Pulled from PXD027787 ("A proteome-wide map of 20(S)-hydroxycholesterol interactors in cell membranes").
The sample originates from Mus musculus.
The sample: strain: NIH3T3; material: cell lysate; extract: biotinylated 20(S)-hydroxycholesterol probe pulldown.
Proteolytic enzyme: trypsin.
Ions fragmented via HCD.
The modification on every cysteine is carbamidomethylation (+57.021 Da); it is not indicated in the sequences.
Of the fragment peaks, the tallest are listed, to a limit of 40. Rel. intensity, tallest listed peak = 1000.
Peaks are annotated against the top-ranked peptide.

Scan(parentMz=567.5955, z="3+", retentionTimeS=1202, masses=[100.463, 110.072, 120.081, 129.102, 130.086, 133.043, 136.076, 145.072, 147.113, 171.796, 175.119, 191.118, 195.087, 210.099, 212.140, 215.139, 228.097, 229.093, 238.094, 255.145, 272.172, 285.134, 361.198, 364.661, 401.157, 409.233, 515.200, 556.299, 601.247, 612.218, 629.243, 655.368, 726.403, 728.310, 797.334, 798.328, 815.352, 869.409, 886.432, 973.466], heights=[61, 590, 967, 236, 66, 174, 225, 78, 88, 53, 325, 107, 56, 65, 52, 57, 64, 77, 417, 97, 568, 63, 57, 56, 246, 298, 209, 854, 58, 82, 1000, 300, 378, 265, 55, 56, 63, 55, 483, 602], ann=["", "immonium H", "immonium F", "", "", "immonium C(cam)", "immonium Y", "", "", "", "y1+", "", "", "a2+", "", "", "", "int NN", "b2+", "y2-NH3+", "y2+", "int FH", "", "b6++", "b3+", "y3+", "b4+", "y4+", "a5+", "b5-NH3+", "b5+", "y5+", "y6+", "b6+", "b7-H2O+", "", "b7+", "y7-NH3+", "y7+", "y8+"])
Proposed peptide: (carb)-GHYNNVSCAVFHPR (prob. 90%)
Mods: carbamylation on the N-terminus | Elemental formula: C73H105N25O21S | Monoisotopic mass: 1699.7638 Da | Error: +0.5 ppm | Bond coverage: 12 of 13 | Neutral mass: 1699.765 Da | Order not fixed by the main ion series: G1-H2